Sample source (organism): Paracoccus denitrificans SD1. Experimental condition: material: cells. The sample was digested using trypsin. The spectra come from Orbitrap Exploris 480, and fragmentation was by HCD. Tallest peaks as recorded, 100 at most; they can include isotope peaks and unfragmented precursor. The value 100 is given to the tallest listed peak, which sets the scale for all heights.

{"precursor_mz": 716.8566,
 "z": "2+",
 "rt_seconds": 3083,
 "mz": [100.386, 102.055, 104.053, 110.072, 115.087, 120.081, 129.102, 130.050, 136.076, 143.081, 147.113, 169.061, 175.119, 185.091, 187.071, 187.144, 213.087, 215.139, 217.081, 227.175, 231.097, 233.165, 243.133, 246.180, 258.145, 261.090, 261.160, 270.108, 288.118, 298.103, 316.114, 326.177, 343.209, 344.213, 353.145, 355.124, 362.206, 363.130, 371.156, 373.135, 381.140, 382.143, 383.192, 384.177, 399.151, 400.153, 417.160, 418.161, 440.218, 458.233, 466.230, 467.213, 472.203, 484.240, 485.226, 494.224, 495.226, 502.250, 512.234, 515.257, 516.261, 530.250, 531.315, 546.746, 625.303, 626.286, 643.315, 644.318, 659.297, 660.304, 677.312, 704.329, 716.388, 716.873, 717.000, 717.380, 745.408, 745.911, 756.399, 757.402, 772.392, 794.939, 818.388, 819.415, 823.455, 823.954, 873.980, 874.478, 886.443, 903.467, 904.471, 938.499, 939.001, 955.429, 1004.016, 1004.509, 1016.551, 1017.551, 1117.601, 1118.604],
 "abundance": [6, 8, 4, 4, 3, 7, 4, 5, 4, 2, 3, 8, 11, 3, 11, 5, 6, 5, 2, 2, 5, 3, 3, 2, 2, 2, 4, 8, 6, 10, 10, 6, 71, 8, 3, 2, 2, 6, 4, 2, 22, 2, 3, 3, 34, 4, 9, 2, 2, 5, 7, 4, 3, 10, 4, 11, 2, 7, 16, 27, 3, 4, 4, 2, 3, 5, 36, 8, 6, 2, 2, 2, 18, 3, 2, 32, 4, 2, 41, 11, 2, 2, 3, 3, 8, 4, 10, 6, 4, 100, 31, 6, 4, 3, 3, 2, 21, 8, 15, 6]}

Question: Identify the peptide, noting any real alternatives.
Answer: EGETIFLQGDPAR - firm

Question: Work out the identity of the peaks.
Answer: y1 = 175.119, y3 = 343.209, y4 = 458.233, y5 = 515.257, y6 = 643.315, y7 = 756.399, y8 = 903.467, y9 = 1016.551, y10 = 1117.601, b2 = 187.071, b3 = 316.114, b4 = 417.160, b5 = 530.250, b6 = 677.312, y6-18 = 625.303, y6-17 = 626.286, y8-17 = 886.443, b2-18 = 169.061, b3-18 = 298.103, b4-18 = 399.151, b5-18 = 512.234, b6-18 = 659.297, b7-18 = 772.392, a1 = 102.055, a3 = 288.118, a5 = 502.250, int. DP-28 = 185.091, int. TI-28 = 187.144, int. DP = 213.087, int. TI = 215.139, int. ET = 231.097, int. IF-28 = 233.165, int. IF = 261.160, int. GDP = 270.108, int. TIF = 362.206, imm F = 120.081, y3 iso1 = 344.213, b4-18 iso1 = 400.153, b4 iso1 = 418.161, y5 iso1 = 516.261, y6 iso1 = 644.318, b6-18 iso1 = 660.304, y7 iso1 = 757.402, y8 iso1 = 904.471, y9 iso1 = 1017.551, y10 iso1 = 1118.604

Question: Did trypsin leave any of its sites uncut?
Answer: No, none.

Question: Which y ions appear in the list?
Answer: y1, y3, y4, y5, y6, y7, y8, y9 and y10.